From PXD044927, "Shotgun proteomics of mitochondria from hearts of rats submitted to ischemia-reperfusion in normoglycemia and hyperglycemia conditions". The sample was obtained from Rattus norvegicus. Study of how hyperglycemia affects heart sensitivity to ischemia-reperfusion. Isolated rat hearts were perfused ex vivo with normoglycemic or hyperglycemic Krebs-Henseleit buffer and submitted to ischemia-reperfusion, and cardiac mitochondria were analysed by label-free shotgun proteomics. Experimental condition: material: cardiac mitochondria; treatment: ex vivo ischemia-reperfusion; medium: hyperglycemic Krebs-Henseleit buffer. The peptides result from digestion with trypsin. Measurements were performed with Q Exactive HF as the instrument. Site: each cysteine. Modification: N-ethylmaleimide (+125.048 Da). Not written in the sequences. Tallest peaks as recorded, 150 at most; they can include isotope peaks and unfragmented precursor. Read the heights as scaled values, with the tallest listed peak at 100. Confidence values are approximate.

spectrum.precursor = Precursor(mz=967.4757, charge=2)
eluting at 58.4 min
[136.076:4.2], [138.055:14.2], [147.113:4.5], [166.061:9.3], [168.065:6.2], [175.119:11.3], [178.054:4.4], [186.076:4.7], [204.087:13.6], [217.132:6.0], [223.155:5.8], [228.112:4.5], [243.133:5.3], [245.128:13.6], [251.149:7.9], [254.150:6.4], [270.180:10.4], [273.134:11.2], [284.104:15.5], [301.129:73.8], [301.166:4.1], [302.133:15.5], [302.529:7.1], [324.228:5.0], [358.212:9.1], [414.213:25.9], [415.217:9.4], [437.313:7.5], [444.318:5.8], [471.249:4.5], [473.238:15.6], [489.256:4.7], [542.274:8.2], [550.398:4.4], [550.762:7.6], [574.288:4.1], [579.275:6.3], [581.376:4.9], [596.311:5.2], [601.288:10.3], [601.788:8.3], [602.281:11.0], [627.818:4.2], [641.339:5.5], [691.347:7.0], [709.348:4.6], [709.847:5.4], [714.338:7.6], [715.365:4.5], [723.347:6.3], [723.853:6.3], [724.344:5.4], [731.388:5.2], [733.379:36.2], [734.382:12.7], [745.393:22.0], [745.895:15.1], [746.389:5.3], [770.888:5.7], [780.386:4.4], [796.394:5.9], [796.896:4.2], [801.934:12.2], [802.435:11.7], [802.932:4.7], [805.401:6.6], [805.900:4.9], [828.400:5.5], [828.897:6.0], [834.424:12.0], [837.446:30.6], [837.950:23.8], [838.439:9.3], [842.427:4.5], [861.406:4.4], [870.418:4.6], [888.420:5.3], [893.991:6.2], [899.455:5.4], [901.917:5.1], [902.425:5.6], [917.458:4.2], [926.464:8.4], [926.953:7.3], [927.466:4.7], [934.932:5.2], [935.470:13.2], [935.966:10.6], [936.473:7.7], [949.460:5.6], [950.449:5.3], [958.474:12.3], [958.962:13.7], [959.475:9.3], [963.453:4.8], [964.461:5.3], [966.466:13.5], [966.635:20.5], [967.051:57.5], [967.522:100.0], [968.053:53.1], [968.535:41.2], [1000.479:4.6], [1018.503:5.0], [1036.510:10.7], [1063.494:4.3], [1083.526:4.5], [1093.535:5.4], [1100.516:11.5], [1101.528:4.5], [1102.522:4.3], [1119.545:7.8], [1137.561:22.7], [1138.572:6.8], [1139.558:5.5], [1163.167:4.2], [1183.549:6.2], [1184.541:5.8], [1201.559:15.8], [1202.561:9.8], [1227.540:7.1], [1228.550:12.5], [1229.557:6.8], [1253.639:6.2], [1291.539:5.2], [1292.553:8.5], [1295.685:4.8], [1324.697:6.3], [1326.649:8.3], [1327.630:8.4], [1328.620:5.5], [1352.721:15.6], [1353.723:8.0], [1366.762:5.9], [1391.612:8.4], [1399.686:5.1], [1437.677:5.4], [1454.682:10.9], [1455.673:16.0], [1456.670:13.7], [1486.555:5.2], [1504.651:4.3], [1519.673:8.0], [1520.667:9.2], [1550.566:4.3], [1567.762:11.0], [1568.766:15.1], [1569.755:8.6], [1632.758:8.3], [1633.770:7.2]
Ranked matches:
1. KSM(ox)TASGNLGHTPFLDEL | very likely
PTMs: oxidation on M3 | Explained intensity: 23% | Backbone bonds with an ion: 6 of 17 | Source protein: Cytochrome b-c1 complex subunit 2, mitochondrial (Uqcrc2, P32551)
Peaks accounted for: 489.256 = y4+, 733.379 = y6+, 834.424 = y7+, 1399.686 = y13+, 963.453 = b10+, 1100.516 = b11+, 550.762 = b11++, 1201.559 = b12+, 601.288 = b12++, 723.347 = b14++, 901.917 = b17++, 243.133 = y2-H2O+, 471.249 = y4-H2O+, 715.365 = y6-H2O+, 691.347 = y13-H2O++, 888.420 = b9-H2O+, 899.455 = b10-CH4SO+, 1137.561 = b12-CH4SO+, 1183.549 = b12-H2O+, 714.338 = b14-H2O++, 770.888 = b15-H2O++, 828.400 = b16-H2O++, 935.470 = p-CH4SO++, 958.474 = p-H2O++, 958.962 = p-NH3++, 358.212 = int. PFL, 473.238 = int. PFLD, 602.281 = int. PFLDE, 601.788 = b12++ iso1, 723.853 = b14++ iso1, 734.382 = y6+ iso1, 828.897 = b16-H2O++ iso1, 902.425 = b17++ iso1, 935.966 = p-CH4SO++ iso1, 936.473 = p-CH4SO++ iso2, 964.461 = b10+ iso1, 1101.528 = b11+ iso1, 1138.572 = b12-CH4SO+ iso1, 1202.561 = b12+ iso1